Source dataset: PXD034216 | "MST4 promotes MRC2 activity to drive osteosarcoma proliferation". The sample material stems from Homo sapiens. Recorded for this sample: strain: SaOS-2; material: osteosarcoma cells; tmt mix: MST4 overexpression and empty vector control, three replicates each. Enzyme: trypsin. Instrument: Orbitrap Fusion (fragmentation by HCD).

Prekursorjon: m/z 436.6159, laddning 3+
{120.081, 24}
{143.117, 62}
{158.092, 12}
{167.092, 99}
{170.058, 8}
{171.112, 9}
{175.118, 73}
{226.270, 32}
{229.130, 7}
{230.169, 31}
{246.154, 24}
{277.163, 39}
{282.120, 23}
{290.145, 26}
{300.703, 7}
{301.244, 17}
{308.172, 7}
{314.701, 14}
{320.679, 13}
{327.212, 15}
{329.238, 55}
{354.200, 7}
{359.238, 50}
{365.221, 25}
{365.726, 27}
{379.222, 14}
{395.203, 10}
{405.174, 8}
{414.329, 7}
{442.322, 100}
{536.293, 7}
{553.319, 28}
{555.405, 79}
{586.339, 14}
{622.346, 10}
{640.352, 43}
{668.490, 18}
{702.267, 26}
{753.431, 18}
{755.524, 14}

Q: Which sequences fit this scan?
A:
1) (+229.16)-VLLLSH(+57.02)LAR: 0.90

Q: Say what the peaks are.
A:
mz,ion
175.118,y(1)
246.154,y(2)
359.238,y(3)
553.319,y(4)
277.163,y(4)++
640.352,y(5)
320.679,y(5)++
753.431,y(6)
329.238,b(1)
442.322,b(2)
555.405,b(3)
668.490,b(4)
755.524,b(5)
158.092,y(1)-NH3
229.130,y(2)-NH3
536.293,y(4)-NH3
622.346,y(5)-H2O
301.244,a(1)
414.329,a(2)
282.120,int. SH(+57.02)
308.172,int. H(+57.02)L
395.203,int. LSH(+57.02)
230.169,tag ion

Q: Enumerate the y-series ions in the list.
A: y1, y2, y3, y4, y5 and y6.

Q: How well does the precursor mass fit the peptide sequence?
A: The error is -2.2 ppm, given a calculated m/z of 436.6169.

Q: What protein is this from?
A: Translocation protein SEC63 homolog (SEC63, Q9UGP8), residues 303 to 311.

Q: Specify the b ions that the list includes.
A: b1, b2, b3, b4 and b5.